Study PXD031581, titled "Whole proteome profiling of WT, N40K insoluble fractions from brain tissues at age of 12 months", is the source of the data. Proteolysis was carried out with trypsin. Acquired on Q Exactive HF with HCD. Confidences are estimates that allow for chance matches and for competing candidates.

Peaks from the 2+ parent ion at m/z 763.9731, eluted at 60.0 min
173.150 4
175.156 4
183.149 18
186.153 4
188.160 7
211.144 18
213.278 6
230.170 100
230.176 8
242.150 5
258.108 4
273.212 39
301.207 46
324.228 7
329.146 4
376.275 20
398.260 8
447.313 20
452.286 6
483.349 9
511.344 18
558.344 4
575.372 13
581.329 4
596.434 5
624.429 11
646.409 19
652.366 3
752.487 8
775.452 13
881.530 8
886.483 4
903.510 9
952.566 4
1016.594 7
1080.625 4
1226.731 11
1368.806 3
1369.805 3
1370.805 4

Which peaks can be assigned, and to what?
376.275 y_1 +K(+229.16)
447.313 y_2 +A
575.372 y_3 +Q
646.409 y_4 +A
775.452 y_5 +E
903.510 y_6 +Q
1016.594 y_7 +L
1226.731 y_9 +PL
301.207 b_1 +(+229.16)-A
398.260 b_2 +P
511.344 b_3 +L
624.429 b_4 +L
752.487 b_5 +Q
881.530 b_6 +E
952.566 b_7 +A
1080.625 b_8 +Q
558.344 y_3-17
886.483 y_6-17
273.212 a_1
483.349 a_3
596.434 a_4
183.149 internal-PL-28
211.144 internal-PL
242.150 internal-LQ
258.108 internal-QE
324.228 internal-PLL
329.146 internal-QEA
452.286 internal-PLLQ
581.329 internal-PLLQE
652.366 internal-PLLQEA
230.170 tag ion

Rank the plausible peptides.
(+229.16)-APLLQEAQAK(+229.16)
Certainty: high, 99%

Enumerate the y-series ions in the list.
y1, y2, y3, y4, y5, y6, y7 and y9.

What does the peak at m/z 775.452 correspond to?
That peak, m/z 775.452, is y_5: the last 5 residues (EAQAK), charge 1+.

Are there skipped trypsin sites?
No missed cleavages.

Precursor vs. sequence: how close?
The mass error is +5.4 ppm, as the calculated m/z is 763.9690.